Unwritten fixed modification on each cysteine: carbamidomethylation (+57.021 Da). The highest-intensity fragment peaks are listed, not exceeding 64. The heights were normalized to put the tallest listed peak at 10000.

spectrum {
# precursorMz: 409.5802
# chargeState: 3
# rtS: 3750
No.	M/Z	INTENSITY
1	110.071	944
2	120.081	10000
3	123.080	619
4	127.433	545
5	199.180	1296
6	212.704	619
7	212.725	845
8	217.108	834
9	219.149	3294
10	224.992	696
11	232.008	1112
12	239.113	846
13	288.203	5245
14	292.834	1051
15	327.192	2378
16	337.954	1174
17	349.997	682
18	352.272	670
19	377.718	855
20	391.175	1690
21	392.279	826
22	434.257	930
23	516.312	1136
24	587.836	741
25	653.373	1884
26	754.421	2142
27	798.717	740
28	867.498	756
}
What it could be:
  FVLLTHLDLR - firm, 99%
Calculated monoisotopic mass: 1225.7183 Da | Mass error: +0.4 ppm | Matched intensity: 68% | Cleavages seen: 5 of 9 | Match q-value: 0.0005 | Order not shown by the fragments: F1-L3, L7-D8, L9-R10
Marked peaks:
y2	288.203
y4	516.312
y5	653.373
y5++	327.192
y6	754.421
y6++	377.718
y7	867.498
y7++	434.257
a2	219.149
internal-TH	239.113
imm. H	110.071
imm. F	120.081

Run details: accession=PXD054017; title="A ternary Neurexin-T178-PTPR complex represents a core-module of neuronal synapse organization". Organisms in this study: Mus musculus and Rattus norvegicus. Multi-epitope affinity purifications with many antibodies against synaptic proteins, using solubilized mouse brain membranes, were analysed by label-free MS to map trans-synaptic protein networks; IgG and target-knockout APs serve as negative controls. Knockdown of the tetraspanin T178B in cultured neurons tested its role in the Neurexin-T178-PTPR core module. Sample details: genotype: T178B knockdown (shRNA); treatment: affinity purification with anti-PTPRS; method: Q Exactive HF-X, HCD top25. Protease used: trypsin.